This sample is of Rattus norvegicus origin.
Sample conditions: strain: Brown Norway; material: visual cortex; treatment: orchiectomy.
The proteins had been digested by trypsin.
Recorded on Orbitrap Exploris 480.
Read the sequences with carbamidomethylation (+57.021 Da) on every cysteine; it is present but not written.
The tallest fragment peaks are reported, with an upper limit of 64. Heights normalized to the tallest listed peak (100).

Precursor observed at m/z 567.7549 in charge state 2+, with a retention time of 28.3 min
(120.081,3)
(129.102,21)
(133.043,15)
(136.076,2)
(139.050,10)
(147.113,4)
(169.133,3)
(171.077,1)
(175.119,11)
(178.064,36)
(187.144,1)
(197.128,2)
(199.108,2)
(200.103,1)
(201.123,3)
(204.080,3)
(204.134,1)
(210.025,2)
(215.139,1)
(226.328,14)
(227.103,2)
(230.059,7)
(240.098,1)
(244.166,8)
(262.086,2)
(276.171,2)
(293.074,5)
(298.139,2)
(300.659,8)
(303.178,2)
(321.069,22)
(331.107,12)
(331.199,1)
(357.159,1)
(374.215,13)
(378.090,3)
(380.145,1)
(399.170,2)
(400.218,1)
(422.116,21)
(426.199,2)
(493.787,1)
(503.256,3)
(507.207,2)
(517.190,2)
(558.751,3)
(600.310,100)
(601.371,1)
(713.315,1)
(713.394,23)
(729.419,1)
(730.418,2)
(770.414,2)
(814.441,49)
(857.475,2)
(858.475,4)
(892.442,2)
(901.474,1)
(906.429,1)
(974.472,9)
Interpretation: CCTLPEAQR
Est. probability: 0.99
PTMs: only the fixed ones
Mass error: -0.5 ppm
Share of listed intensity explained: 65%
Bonds covered: 8 of 8
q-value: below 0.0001
Organism: Rattus norvegicus
Measured neutral mass: 1133.495 Da
What each peak is:
m/z 600.310: y5
m/z 814.441: y7
m/z 713.394: y6
m/z 321.069: b2
m/z 422.116: b3
m/z 133.043: a1
m/z 374.215: y3
m/z 175.119: y1
m/z 974.472: y8
m/z 300.659: y5(2+)
m/z 293.074: a2
m/z 558.751: parent-H2O(2+)
m/z 503.256: y4
m/z 298.139: internal PEA
m/z 426.199: internal PEAQ
m/z 517.190: b4-H2O
m/z 262.086: internal CT
m/z 227.103: internal PE
m/z 303.178: y2
m/z 197.128: internal TL-H2O
m/z 199.108: internal PE-CO
m/z 187.144: internal TL-CO
m/z 215.139: internal TL
m/z 200.103: internal AQ